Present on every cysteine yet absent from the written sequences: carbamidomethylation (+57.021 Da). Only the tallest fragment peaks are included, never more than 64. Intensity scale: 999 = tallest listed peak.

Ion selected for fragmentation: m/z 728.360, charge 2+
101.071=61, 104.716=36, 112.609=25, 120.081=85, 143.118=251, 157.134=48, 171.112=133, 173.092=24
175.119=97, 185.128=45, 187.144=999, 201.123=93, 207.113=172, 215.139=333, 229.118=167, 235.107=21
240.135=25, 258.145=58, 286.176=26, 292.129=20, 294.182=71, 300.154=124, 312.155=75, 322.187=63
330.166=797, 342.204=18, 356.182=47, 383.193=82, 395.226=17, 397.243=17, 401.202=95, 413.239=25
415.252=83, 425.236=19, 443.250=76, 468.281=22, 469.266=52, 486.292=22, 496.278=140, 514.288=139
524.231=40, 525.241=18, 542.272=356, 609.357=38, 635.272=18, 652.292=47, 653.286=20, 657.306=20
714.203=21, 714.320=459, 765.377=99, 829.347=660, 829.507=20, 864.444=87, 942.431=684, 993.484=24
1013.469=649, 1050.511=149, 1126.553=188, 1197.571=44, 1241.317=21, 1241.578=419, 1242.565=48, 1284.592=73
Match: TLDLAIDGDGYFR
Conf.: confident
Molecular formula: C65H98N16O22; Theoretical neutral mass: 1454.7042 Da; Bond coverage: 10 of 12; Protein's organism: Bacillus subtilis; Neutral mass: 1454.705 Da
What each peak is: imm(F) = 120.081, internal LA-CO = 157.134, y1+ = 175.119, internal LA = 185.128, a2+ = 187.144, internal LD-CO = 201.123, b2+ = 215.139, internal LD = 229.118, internal DLA = 300.154, b3-H2O+ = 312.155, y2+ = 322.187, b3+ = 330.166, internal LDL = 342.204, internal LDLA = 413.239, a4+ = 415.252, b4-H2O+ = 425.236, b4+ = 443.250, a5+ = 486.292, b5-H2O+ = 496.278, b5+ = 514.288, y4-NH3+ = 525.241, y4+ = 542.272, b6-H2O+ = 609.357, y5+ = 657.306, y6+ = 714.320, y7+ = 829.347, y8+ = 942.431, y9+ = 1013.469, y10+ = 1126.553, y11+ = 1241.578
Likely co-fragmented peptide: AVSFGEVLQDDFK (2+), giving b2+ = 171.112, b3+ = 258.145, y2+ = 294.182, y4+ = 524.231, y5+ = 652.292, y6+ = 765.377, y7+ = 864.444, y8+ = 993.484, y9+ = 1050.511, y10+ = 1197.571

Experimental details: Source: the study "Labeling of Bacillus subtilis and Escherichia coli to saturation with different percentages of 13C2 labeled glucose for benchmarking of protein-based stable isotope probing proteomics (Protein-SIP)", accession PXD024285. Organisms in this study: Escherichia coli and Bacillus subtilis subsp. subtilis 6051-HGW. The sample: strain: ATCC 6051; material: cells; medium: Bacillus minimal medium with glucose; treatment: glucose-2-13C labeling; dose: 0% 13C2 glucose (natural abundance). Digest: trypsin. These are HCD spectra acquired on Q Exactive Plus.